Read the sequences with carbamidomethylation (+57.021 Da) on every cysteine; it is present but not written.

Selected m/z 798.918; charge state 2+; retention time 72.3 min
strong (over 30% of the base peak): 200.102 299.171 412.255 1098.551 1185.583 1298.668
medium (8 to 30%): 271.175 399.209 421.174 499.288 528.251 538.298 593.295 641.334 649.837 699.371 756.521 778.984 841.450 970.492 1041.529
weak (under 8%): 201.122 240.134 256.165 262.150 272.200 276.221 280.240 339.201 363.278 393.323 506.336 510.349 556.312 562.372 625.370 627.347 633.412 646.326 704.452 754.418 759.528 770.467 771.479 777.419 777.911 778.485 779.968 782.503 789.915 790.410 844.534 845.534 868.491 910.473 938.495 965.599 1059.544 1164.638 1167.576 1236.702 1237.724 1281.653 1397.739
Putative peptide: [+43.0058]-GVVLSGAESLLEHSR, confident
Mods: carbamylation on the N-terminus
Chemical formula: C67H113N21O24
Bond coverage: 12 of 14
Protein match: Uncharacterized protein KIAA1671 (KIAA1671, Q9BY89)
Protein positions: 1042-1056
Precursor neutral mass: 1595.821 Da
Identified fragments:
200.102,b2
201.122,int(LS)
262.150,y2
271.175,a3
299.171,b3
399.209,y3
412.255,b4
499.288,b5
528.251,y4
538.298,b6-H2O
556.312,b6
593.295,y11^2
627.347,b7
641.334,y5
649.837,y12^2
699.371,y13^2
754.418,y6
789.915,prec-H2O^2
790.410,prec-NH3^2
841.450,y7
938.495,b10-H2O
970.492,y8
1041.529,y9
1098.551,y10
1167.576,y11-H2O
1185.583,y11
1298.668,y12
1397.739,y13

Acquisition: Sample organism: Homo sapiens. Experimental condition: strain: BT-474; material: cultured breast cancer cells; extract: full proteome, hydrophilic strong anion exchange fractionation; fraction: 8. Proteins were subjected to digestion with trypsin. Fragment ions were generated by HCD.